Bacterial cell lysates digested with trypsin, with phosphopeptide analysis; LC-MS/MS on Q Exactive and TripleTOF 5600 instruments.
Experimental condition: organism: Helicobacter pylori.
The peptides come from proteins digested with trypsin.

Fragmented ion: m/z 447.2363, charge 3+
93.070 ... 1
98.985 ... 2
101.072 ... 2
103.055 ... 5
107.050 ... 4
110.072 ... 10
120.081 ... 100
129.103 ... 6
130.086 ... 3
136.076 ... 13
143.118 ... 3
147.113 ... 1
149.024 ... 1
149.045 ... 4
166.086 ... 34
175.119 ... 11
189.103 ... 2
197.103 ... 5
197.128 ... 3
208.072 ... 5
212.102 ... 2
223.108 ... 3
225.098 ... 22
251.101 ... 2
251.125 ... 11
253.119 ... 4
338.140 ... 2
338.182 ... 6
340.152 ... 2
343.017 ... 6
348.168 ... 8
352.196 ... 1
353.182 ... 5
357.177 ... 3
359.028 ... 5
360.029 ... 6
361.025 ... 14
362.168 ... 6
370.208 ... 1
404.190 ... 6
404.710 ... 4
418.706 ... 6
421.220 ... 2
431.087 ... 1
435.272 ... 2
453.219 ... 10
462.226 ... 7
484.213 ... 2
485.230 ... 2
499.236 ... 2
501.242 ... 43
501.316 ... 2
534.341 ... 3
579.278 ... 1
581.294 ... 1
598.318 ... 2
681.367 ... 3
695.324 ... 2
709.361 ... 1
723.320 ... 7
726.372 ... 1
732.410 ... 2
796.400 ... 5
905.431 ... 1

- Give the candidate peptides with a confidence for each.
  1) QIQLDAGIPNDR [almost certain]

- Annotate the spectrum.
  101.072 a1, 175.119 y1, 251.125 y4++, 352.196 b3-H2O, 353.182 b3-NH3, 370.208 b3, 404.190 y3, 484.213 y4-NH3, 501.242 y4, 581.294 b5-NH3, 598.318 b5, 726.372 b7

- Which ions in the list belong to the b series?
  b3, b5 and b7.